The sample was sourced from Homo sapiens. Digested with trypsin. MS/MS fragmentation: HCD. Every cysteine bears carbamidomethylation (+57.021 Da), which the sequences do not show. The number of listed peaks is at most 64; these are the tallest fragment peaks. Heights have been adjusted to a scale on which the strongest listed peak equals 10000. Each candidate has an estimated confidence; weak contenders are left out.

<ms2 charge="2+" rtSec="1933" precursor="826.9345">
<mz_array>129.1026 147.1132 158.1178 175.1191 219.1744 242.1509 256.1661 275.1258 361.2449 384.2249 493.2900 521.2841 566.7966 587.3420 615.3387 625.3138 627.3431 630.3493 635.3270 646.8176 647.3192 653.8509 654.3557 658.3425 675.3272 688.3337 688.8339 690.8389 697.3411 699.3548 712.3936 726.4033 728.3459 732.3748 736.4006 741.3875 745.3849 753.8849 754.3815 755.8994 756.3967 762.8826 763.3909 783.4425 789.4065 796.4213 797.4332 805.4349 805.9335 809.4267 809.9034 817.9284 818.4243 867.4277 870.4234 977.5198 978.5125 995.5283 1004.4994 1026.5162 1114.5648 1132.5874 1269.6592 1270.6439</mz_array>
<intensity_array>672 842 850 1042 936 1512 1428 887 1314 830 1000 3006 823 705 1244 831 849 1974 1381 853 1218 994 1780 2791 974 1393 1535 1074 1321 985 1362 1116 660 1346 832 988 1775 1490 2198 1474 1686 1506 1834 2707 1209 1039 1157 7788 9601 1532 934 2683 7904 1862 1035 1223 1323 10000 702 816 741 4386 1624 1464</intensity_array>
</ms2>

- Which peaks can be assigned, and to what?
  147.11 y1 +K
361.24 y3 +TL
627.34 y5 +HE
783.44 y6 +R
995.53 y8 +PD
1132.59 y9 +H
566.80 y9^2
635.33 y10^2 +H
699.35 y11^2 +Q
755.90 y12^2 +I
256.17 b2 +(carb)-VI
384.22 b3 +Q
521.28 b4 +H
658.34 b5 +H
870.42 b7 +PD
1026.52 b8 +R
646.82 b10^2 +HE
697.34 b11^2 +T
753.88 b12^2 +L
129.10 y1-H2O
977.52 y8-H2O
690.84 y11-NH3^2
688.33 b11-H2O^2
688.83 b11-NH3^2
493.29 a4
630.35 a5
817.93 precursor-H2O^2
818.42 precursor-NH3^2
242.15 int. IQ
275.13 int. HH
647.32 b10^2 M+1
754.38 b12^2 M+1
756.40 y12^2 M+1

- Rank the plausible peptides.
  (carb)-VIQHHPDRHETLK
Est. probability: 99%
Lower-ranked matches: none in contention

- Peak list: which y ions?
  y1, y3, y5, y6, y8, y9, y10, y11 and y12.